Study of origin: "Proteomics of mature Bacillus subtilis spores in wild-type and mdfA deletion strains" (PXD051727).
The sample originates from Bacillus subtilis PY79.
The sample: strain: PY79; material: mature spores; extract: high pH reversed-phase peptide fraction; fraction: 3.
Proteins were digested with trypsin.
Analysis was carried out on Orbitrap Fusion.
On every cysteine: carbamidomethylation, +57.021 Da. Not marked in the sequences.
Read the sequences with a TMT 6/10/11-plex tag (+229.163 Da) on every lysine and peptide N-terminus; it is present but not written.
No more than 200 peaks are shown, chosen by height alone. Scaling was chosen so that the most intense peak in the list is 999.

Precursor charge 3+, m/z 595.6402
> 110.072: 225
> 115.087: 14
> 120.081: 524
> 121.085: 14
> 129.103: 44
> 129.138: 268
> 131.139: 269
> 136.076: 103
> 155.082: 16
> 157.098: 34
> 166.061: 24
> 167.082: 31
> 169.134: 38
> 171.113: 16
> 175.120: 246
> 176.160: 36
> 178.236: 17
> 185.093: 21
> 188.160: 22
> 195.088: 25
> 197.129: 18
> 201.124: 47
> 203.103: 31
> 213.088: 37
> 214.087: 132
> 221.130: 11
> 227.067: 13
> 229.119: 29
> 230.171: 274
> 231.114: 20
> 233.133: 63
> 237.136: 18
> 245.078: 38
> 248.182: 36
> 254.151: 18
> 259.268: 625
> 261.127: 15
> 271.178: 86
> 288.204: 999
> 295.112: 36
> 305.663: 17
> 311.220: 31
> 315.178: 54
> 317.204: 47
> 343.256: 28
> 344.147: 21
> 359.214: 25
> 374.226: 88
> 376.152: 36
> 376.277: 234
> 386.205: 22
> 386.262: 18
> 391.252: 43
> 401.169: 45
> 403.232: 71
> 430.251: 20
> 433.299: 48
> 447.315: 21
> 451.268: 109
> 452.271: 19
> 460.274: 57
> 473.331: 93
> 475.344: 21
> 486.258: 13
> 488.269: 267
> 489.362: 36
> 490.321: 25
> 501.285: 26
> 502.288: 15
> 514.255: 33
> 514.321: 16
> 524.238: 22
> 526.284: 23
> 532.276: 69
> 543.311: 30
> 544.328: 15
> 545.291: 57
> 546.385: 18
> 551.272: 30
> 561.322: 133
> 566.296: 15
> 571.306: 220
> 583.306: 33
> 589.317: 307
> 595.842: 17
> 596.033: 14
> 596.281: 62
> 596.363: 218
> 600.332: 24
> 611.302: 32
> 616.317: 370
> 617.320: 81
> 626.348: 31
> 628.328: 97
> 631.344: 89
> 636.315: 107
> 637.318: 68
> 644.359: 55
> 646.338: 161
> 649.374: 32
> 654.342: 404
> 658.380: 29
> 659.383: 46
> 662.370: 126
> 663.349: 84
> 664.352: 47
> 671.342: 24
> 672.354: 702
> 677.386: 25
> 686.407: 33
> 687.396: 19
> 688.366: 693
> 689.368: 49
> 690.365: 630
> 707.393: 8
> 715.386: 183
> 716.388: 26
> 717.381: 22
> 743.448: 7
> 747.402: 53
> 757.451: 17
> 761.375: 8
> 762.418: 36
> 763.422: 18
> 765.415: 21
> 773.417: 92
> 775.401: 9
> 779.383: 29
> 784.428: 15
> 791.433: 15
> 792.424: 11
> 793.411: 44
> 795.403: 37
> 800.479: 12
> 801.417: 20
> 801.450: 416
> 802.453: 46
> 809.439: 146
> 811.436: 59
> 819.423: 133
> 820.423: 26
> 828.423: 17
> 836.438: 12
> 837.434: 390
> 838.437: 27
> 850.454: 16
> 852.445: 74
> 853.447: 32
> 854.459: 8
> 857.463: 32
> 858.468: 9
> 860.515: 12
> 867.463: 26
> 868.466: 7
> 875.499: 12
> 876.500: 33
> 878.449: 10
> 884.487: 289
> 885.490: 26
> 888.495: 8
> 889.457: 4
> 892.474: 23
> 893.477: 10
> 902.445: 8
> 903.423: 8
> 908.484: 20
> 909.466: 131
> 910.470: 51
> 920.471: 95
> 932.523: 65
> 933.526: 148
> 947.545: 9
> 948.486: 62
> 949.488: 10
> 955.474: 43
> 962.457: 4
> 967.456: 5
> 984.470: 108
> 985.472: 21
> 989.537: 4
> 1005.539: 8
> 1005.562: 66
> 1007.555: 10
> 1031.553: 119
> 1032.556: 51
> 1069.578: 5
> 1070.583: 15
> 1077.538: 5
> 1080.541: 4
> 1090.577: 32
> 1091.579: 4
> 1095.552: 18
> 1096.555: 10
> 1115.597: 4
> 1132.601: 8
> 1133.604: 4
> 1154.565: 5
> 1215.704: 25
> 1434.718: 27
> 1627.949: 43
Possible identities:
#1 SGNTTFM[Oxidation]IGVEDIR (firm, 99%)
PTMs: oxidation on M7
Molecular formula: C73[13C]4H126N19[15N]O26S
Theoretical neutral mass: 1783.8977 Da
Error: +0.6 ppm
Matched intensity: 57%
Bonds covered: 13 of 13
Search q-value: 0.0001
From protein: Cyclic di-AMP receptor A (darA, P37538)
Species: Bacillus subtilis
Residues the ladder does not order: none
Fragment annotation:
mz,ion
175.120,y1
288.204,y2
403.232,y3
532.276,y4
631.344,y5
688.366,y6
801.450,y7
948.486,y8
1095.552,y9
317.204,b1
374.226,b2
488.269,b3
589.317,b4
690.365,b5
837.434,b6
984.470,b7
271.178,y2-17
386.205,y3-17
671.342,y6-17
784.428,y7-17
884.487,y8-64
1031.553,y9-64
1077.538,y9-18
1132.601,y10-64
571.306,b4-18
672.354,b5-18
819.423,b6-18
920.471,b7-64
1090.577,b9-64
460.274,a3
561.322,a4
662.370,a5
809.439,a6
129.103,int(GV-28)
157.098,int(GV)
171.113,int(IG)
185.093,int(TT-18)
201.124,int(VE-28)
203.103,int(TT)
227.067,int(ED-18)
229.119,int(VE)
233.133,int(M[Oxidation]I-28)
245.078,int(ED)
261.127,int(M[Oxidation]I)
295.112,int(FM[Oxidation])
344.147,int(VED)
401.169,int(GVED)
120.081,immonium F
230.171,cleaved tag
129.138,reporter ion
131.139,reporter ion
121.085,immonium F iso1
689.368,y6 iso1
802.453,y7 iso1
820.423,b6-18 iso1
838.437,b6 iso1
885.490,y8-64 iso1
949.488,y8 iso1
985.472,b7 iso1
1032.556,y9-64 iso1
1091.579,b9-64 iso1
1096.555,y9 iso1
1133.604,y10-64 iso1
Probably mixed in: EAADVHGLVPDYLR [z=3] - b2 430.251, y3 451.268, y4 566.296, b4 616.317, y5 663.349, b5 715.386, y6 762.418, b6 852.445, y7 875.499, b7 909.466, y8 932.523, y9 1069.578